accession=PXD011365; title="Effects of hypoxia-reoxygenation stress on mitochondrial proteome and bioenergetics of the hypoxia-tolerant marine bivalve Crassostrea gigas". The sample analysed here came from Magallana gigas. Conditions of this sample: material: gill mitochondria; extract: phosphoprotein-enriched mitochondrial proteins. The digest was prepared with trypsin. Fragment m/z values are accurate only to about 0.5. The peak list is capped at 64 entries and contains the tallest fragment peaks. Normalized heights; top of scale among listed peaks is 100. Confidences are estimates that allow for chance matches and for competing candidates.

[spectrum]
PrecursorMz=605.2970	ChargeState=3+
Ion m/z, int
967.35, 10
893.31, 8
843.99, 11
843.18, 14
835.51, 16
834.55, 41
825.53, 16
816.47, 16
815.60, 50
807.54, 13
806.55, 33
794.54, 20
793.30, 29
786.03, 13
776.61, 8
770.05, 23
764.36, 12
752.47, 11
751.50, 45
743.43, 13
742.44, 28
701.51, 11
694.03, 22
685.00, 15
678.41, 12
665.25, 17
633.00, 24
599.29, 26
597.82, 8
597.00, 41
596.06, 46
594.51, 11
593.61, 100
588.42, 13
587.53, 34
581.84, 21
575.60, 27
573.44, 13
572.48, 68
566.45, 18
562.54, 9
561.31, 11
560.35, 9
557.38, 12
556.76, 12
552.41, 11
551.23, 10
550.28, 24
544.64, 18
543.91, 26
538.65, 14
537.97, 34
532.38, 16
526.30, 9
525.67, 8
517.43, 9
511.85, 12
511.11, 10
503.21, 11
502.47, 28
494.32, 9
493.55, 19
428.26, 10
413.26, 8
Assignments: y3+ 413.26, y4+ 550.28, y5+ 665.25, y6+ 764.36, y7+ 893.31, y11++ 694.03, y12++ 751.50, y13++ 815.60, b4+ 428.26, b6+ 678.41, b7+ 793.30, b11++ 633.00, b12++ 701.51, b13++ 770.05, b14++ 834.55, y4+ M+1 551.23
Candidates:
* ALKDHLDQEVDHHEK (very high)
Mods: none | Elemental formula: C77H120N24O27 | Precursor mass error: -3.5 ppm | Bonds covered: 12 of 14 | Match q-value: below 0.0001 | Precursor neutral mass: 1812.869 Da